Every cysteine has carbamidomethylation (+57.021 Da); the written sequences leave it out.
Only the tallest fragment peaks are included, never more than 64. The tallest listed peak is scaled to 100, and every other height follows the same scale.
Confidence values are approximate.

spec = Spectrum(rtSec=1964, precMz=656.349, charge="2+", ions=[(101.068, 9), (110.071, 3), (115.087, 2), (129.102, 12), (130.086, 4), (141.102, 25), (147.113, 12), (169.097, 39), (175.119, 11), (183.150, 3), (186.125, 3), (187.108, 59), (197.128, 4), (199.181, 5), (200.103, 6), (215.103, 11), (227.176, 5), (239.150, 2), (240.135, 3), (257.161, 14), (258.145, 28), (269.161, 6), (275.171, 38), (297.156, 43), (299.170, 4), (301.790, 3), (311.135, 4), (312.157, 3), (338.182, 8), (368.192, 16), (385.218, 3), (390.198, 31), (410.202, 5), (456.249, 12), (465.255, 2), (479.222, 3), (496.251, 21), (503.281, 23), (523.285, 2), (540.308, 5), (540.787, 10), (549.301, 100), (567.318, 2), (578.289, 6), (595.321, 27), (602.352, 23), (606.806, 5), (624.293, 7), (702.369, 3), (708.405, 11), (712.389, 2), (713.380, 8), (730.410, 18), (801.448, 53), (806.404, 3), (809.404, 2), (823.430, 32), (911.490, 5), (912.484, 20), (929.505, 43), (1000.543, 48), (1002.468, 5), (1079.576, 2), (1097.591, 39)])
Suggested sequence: DVPAQAQVIDQK, confident
PTMs: none
Molecular formula: C56H94N16O20
Calculated monoisotopic mass: 1310.6830 Da
Explained intensity: 83%
Bond coverage: 10 of 11
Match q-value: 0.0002
Observed mass: 1310.683 Da
Peptide ends: one end was not made by the enzyme
Peaks accounted for: 129.102 y_1-H2O, 130.086 y_1-NH3, 141.102 internal PA-CO, 147.113 y_1, 169.097 internal PA, 187.108 a_2, 197.128 internal VP, 200.103 internal AQ, 215.103 b_2, 257.161 y_2-H2O, 258.145 y_2-NH3, 275.171 y_2, 297.156 internal PAQ, 299.170 internal AQV, 312.157 b_3, 368.192 internal PAQA, 390.198 y_3, 456.249 y_8-H2O^2+, 465.255 y_8^2+, 496.251 internal PAQAQ, 503.281 y_4, 540.787 y_10-NH3^2+, 549.301 y_10^2+, 595.321 internal PAQAQV, 602.352 y_5, 713.380 y_6-NH3, 730.410 y_6, 801.448 y_7, 911.490 y_8-H2O, 912.484 y_8-NH3, 929.505 y_8, 1000.543 y_9, 1079.576 y_10-H2O, 1097.591 y_10

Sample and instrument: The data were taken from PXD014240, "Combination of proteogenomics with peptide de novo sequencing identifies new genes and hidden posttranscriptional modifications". The analysed material came from Sordaria macrospora. Enzyme: trypsin.